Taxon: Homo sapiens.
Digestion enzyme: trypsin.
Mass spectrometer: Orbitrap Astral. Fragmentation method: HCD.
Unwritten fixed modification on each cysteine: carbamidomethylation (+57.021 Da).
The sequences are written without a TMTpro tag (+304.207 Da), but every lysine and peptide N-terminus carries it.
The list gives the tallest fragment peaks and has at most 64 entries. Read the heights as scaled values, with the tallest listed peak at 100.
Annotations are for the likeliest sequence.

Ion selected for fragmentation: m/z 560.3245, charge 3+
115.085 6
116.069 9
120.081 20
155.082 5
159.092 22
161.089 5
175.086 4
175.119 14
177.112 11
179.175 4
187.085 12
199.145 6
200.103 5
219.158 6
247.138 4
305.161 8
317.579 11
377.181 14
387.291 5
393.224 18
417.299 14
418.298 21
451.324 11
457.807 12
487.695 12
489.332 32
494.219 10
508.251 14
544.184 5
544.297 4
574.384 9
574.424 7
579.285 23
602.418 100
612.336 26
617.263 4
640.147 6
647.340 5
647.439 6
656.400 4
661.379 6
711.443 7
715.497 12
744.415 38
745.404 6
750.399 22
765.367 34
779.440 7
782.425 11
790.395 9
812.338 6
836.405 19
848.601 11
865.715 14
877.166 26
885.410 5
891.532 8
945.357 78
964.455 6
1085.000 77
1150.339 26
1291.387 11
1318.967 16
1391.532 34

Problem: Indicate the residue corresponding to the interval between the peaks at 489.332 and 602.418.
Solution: The spacing of 113.086 matches leucine or isoleucine (L/I), whose residue mass is 113.084.

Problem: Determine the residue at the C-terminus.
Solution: Residue: arginine (R).

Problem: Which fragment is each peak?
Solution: 120.081 F immonium; 159.092 W immonium; 175.119 y1; 305.161 y2-17; 393.224 y3; 418.298 b1; 489.332 b2; 508.251 y4; 574.424 a3; 579.285 y5; 602.418 b3; 715.497 b4; 765.367 y6; 836.405 y7; 964.455 y8

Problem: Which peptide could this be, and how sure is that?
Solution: LALIQAWADAFR (confidence 99%)